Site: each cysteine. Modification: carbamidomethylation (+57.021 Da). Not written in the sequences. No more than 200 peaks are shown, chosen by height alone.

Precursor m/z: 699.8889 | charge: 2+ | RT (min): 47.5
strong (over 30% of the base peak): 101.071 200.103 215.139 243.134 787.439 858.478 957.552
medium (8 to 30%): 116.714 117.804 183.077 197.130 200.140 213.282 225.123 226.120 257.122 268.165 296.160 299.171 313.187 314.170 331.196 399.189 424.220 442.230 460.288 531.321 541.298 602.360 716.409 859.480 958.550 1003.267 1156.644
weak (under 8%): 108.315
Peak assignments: Imm-Q = 101.071; internal AQ = 200.103; a2+ = 215.139; b2-H2O+ = 225.123; b2+ = 243.134; internal AAN = 257.122; b3-H2O+ = 296.160; internal AQV = 299.171; internal IAQ = 313.187; b3+ = 314.170; b4-H2O+ = 424.220; b4+ = 442.230; y4+ = 460.288; y5+ = 531.321; b5+ = 541.298; y6+ = 602.360; y7+ = 716.409; y8+ = 787.439; y9+ = 858.478; y9+ isotope = 859.480; y10+ = 957.552; y10+ isotope = 958.550; y12+ = 1156.644
Candidate: EIAQVAANAAANKK
Match confidence: 0.99
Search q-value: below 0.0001
Species: Leishmania tarentolae
Neutral mass: 1397.763 Da

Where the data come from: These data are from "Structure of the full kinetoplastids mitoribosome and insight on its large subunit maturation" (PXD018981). Species in the dataset: Leishmania tarentolae and Trypanosoma cruzi cruzi. For digestion, trypsin was used. Analysis was carried out on Q Exactive.